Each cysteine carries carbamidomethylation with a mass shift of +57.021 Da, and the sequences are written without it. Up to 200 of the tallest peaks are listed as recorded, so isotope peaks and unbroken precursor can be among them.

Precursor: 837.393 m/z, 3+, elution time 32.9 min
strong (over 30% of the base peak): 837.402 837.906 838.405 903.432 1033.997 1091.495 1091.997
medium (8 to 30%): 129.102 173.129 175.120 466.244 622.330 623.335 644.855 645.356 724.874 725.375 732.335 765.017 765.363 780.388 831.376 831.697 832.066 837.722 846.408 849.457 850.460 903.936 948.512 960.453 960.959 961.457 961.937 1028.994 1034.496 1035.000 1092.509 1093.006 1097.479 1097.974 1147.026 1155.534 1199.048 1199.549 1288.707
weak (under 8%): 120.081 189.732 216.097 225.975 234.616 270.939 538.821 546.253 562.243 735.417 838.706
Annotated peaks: 175.120 = y(1) +R, 466.244 = y(4) +GAY, 622.330 = y(6) +GV, 735.417 = y(7) +L, 849.457 = y(8) +N, 948.512 = y(9) +V, 538.821 = y(10)^2 +K, 1288.707 = y(12) +PD, 644.855 = y(12)^2, 724.874 = y(13)^2 +C, 846.408 = y(15)^2 +DQ, 903.432 = y(16)^2 +N, 960.453 = y(17)^2 +N, 1033.997 = y(18)^2 +F, 1091.495 = y(19)^2 +D, 1155.534 = y(20)^2 +Q, 1199.048 = y(21)^2 +S, 831.376 = b(14)^2, 780.388 = y(14)-NH3^2, 1147.026 = y(20)-NH3^2, 173.129 = a(2), 837.402 = parent^3, 216.097 = int SQ, 120.081 = imm. F, 623.335 = y(6) M+1, 645.356 = y(12)^2 M+1, 725.375 = y(13)^2 M+1, 850.460 = y(8) M+1, 903.936 = y(16)^2 M+1, 960.959 = y(17)^2 M+1, 961.457 = y(17)^2 M+2, 1034.496 = y(18)^2 M+1, 1035.000 = y(18)^2 M+2, 1091.997 = y(19)^2 M+1, 1199.549 = y(21)^2 M+1
Peptide: LSQDFNNDQCPDKVNLGVGAYR - very high, 99%
Modified residues: only the fixed ones | Formula: C106H164N32O37S | Calculated monoisotopic mass: 2509.1656 Da | Intensity explained: 67% | Cleavages seen: 16 of 21 | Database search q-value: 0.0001

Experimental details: Organism: Scophthalmus maximus. Experimental condition: material: liver lipid droplets; time: 48 hours post-injection; treatment: PBS injection (control). The protein sample was treated with trypsin for digestion. Measured on Q Exactive HF (HCD).